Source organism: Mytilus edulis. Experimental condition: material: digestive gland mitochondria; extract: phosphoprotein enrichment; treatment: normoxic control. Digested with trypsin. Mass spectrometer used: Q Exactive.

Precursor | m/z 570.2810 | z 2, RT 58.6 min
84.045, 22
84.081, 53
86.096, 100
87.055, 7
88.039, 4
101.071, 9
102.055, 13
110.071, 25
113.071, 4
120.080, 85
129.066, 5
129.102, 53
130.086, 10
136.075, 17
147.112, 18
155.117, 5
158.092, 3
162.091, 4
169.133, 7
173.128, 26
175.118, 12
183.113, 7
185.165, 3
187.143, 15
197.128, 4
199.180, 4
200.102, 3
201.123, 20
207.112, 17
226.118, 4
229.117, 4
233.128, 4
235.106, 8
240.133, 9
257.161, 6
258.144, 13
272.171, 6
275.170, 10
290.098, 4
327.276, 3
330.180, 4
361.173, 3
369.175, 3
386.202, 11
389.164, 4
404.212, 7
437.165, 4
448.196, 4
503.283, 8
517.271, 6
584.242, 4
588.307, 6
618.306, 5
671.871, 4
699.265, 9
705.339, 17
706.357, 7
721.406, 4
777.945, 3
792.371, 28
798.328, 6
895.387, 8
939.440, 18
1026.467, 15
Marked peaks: y(1) +K = 147.112, y(2) +Q = 275.170, y(3) +E = 404.212, y(4) +V = 503.283, y(5) +D = 618.306, y(6) +S = 705.339, y(7) +S = 792.371, y(8) +F = 939.440, y(9) +S = 1026.467, b(2) +LS = 201.123, y(1)-H2O = 129.102, y(1)-NH3 = 130.086, y(2)-H2O = 257.161, y(2)-NH3 = 258.144, y(3)-H2O = 386.202, b(2)-H2O = 183.113, b(3)-H2O = 330.180, a(2) = 173.128, internal SF-CO = 207.112, internal VE = 229.117, internal SF = 235.106, internal SSD = 290.098, internal SSDV = 389.164, internal FSSD = 437.165, immonium E-H2O = 84.045, immonium K-NH3 = 84.081, immonium L/I = 86.096, immonium D = 88.039, immonium Q = 101.071, immonium E = 102.055, immonium F = 120.080
Top hit: LSFSSDVEQK
Estimated probability: 0.99
PTMs: none
Precursor mass error: -2.8 ppm
Share of listed intensity explained: 74%
Observed mass: 1138.547 Da